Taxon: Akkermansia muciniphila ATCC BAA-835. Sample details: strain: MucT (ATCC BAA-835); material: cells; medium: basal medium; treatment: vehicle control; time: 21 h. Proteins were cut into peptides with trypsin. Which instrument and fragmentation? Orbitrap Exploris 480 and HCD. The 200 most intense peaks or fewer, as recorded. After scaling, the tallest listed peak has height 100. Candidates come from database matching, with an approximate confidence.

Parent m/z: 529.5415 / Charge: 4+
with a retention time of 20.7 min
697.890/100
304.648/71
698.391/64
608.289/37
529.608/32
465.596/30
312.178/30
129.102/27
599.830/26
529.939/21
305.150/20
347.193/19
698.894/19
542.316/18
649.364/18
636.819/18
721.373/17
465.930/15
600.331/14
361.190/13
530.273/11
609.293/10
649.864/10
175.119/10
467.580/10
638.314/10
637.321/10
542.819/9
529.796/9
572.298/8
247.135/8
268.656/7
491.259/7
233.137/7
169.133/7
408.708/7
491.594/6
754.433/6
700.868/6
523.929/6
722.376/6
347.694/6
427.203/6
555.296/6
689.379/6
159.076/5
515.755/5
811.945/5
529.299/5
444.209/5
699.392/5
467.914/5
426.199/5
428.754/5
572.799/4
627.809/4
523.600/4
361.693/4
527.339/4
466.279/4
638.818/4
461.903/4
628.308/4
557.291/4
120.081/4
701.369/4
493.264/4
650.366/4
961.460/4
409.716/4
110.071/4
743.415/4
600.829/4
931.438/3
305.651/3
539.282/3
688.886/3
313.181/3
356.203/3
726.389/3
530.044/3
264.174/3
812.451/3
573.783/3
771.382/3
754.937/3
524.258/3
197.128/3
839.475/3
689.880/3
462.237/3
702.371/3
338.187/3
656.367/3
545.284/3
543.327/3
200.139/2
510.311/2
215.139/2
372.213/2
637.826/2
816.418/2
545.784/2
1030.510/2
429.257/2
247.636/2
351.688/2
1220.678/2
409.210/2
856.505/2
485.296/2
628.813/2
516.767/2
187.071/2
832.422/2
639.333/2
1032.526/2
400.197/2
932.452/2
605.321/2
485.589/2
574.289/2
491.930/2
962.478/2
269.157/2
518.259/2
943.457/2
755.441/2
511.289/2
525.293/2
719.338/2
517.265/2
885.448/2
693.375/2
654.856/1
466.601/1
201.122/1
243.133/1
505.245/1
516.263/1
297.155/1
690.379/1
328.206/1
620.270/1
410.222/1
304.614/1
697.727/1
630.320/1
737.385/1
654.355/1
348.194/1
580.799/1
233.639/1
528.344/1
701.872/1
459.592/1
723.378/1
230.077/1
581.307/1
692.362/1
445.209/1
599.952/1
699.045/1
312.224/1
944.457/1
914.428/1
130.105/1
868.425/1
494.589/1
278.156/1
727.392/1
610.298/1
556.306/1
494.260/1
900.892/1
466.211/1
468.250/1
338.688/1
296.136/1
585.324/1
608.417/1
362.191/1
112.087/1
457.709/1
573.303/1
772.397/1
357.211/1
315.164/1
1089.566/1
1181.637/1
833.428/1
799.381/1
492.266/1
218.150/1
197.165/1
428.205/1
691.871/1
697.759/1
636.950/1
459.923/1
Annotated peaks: 175.119 (y1 +R), 527.339 (y4 +PVR), 264.174 (y4 2+), 743.415 (y6 +SE), 372.213 (y6 2+), 856.505 (y7 +I), 428.754 (y7 2+), 485.296 (y8 2+ +I), 542.316 (y9 2+ +N), 599.830 (y10 2+ +D), 649.364 (y11 2+ +V), 697.890 (y12 2+ +P), 465.596 (y12 3+), 754.433 (y13 2+ +I), 811.945 (y14 2+ +D), 356.203 (b3 +RQA), 493.264 (b4 +H), 247.135 (b4 2+), 608.289 (b5 +D), 304.648 (b5 2+), 721.373 (b6 +I), 361.190 (b6 2+), 409.716 (b7 2+ +P), 1032.526 (b9 +VD), 516.767 (b9 2+), 573.783 (b10 2+ +N), 510.311 (y4-NH3), 726.389 (y6-NH3), 839.475 (y7-NH3), 688.886 (y12-H2O 2+), 689.379 (y12-NH3 2+), 296.136 (b5-NH3 2+), 328.206 (a3), 693.375 (a6), 169.133 (int. PV-CO), 197.128 (int. PV), 201.122 (int. IS), 230.077 (int. DN), 426.199 (int. PVDN), 539.282 (int. PVDNI), 110.071 (imm(H)), 112.087 (imm(R-NH3)), 247.636 (b4 2+ isotope), 305.150 (b5 2+ isotope), 305.651 (b5 2+ 2nd isotope), 361.693 (b6 2+ isotope), 362.191 (b6 2+ 2nd isotope), 410.222 (b7 2+ isotope), 429.257 (y7 2+ isotope), 465.930 (y12 3+ isotope), 517.265 (b9 2+ isotope), 528.344 (y4 isotope), 542.819 (y9 2+ isotope), 574.289 (b10 2+ isotope), 600.331 (y10 2+ isotope), 600.829 (y10 2+ 2nd isotope), 609.293 (b5 isotope), 610.298 (b5 2nd isotope), 649.864 (y11 2+ isotope), 650.366 (y11 2+ 2nd isotope), 689.880 (y12-NH3 2+ isotope), 690.379 (y12-NH3 2+ 2nd isotope), 698.391 (y12 2+ isotope), 698.894 (y12 2+ 2nd isotope), 699.392 (y12 2+ 3rd isotope), 722.376 (b6 isotope), 723.378 (b6 2nd isotope), 727.392 (y6-NH3 isotope), 754.937 (y13 2+ isotope), 755.441 (y13 2+ 2nd isotope), 812.451 (y14 2+ isotope)
Candidate peptides:
1) RQAHDIPVDNIISEPVRR [99%]
Modified residues: none; Elemental formula: C90H151N31O28; Error: +1.1 ppm; Intensity explained: 58%; Bonds covered: 12 of 17; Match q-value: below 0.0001; Protein's organism: Akkermansia muciniphila; Neutral mass: 2114.137 Da; Order not fixed by the main ion series: R1-A3, S13-E14, P15-R17